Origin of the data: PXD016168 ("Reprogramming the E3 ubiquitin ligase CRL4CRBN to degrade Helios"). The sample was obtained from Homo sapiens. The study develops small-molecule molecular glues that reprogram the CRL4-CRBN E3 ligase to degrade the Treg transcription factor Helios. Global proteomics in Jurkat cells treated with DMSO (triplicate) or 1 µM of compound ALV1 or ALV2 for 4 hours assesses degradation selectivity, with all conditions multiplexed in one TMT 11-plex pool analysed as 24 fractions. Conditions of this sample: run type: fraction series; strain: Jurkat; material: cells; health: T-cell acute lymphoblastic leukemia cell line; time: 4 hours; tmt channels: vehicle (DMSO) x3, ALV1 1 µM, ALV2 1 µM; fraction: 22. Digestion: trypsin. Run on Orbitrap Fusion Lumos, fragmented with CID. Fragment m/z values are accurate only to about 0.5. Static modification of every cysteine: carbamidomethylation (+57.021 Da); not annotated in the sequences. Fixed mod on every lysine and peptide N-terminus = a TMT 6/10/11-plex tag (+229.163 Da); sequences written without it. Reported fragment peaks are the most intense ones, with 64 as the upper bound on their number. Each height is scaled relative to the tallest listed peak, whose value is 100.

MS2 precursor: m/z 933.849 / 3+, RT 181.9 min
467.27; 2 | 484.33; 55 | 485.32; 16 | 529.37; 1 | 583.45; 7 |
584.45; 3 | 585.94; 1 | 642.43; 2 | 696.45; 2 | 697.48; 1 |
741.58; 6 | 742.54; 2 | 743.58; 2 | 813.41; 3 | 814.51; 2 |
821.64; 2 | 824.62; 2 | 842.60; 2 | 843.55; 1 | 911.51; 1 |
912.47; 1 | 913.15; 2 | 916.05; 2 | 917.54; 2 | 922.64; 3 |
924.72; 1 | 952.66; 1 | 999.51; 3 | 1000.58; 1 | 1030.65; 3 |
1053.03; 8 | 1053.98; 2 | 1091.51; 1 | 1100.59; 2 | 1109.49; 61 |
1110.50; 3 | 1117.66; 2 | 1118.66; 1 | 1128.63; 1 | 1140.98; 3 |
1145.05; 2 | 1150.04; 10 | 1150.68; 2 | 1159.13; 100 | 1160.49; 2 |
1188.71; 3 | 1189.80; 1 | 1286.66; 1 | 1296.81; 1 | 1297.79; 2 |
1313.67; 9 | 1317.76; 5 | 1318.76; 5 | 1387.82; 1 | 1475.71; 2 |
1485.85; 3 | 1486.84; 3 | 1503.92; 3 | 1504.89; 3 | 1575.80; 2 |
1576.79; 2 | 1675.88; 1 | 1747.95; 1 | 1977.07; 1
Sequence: AVEIVTSTSAESVDQTQQLVPLVR, 0.99
Modifications: only the fixed ones; Matched intensity: 56%; Protein match: Isoform 6 of Zinc finger protein 638 (ZNF638, Q14966-6); Residues: 783-806
Fragment ions:
1109.49 → b19 2+
484.33 → y4
485.32 → y4 isotope
1150.04 → b20-H2O 2+ or b20-NH3 2+
1313.67 → b23 2+
1053.03 → b18 2+
583.45 → y5
741.58 → b5
1317.76 → b11
1318.76 → b11 isotope
1030.65 → b8
1503.92 → b13
1504.89 → b13 isotope
584.45 → y5 isotope
1188.71 → b10
1485.85 → b13-H2O
842.60 → b6
642.43 → b4
742.54 → b5 isotope
467.27 → y4-NH3
1117.66 → b9
843.55 → b6 isotope
529.37 → b3
1189.80 → b10 isotope
1118.66 → b9 isotope